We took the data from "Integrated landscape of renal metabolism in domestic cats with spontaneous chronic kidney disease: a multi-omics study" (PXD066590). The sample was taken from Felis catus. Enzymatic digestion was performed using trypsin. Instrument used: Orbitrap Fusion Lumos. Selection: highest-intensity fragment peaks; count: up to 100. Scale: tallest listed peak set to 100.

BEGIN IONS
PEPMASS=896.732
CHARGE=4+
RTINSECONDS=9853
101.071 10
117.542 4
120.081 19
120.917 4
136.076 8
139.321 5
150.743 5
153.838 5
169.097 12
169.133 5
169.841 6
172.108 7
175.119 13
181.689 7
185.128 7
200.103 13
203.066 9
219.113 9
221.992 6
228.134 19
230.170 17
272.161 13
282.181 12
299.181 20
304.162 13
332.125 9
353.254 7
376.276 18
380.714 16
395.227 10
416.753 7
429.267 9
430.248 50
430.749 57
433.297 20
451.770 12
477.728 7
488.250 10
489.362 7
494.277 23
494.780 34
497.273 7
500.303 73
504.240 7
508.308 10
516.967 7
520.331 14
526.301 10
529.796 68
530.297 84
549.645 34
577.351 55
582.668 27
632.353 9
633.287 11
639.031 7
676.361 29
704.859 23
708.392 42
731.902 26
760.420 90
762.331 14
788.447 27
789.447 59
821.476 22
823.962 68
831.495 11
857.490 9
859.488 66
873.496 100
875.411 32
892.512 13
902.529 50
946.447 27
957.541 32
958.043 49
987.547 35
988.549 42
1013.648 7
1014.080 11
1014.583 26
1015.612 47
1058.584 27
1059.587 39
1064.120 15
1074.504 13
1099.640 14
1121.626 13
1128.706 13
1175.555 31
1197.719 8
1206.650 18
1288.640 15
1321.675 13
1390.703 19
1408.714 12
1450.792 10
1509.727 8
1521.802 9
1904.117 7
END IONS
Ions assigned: 101.071 [imm Q], 120.081 [imm F], 136.076 [imm Y], 230.170 [cleaved tag], 376.276 [y1], 433.297 [y2], 520.331 [y3], 577.351 [y4], 676.361 [b4], 708.392 [y5], 789.447 [b5], 821.476 [y6], 892.512 [y7], 902.529 [b6], 1015.612 [b7], 1121.626 [y9], 1128.706 [b8], 1197.719 [b9-H2O], 1450.792 [y12-H2O]
Rank 1: (+229.16)-QFGNILILSGDVNLAESDLAYTQAIMGSGK(+229.16) [0.90]
Formula: C153[13C]8H261N37[15N]2O50S
Matched intensity: 21%
Bond coverage: 13 of 29
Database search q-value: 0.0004
From protein: PABS domain-containing protein (SMS, A0ABI7VXD0)
Protein positions: 267-296
Organism: Felis catus
Order not shown by the fragments: Q1-N4, S9-Y21, T22-Q23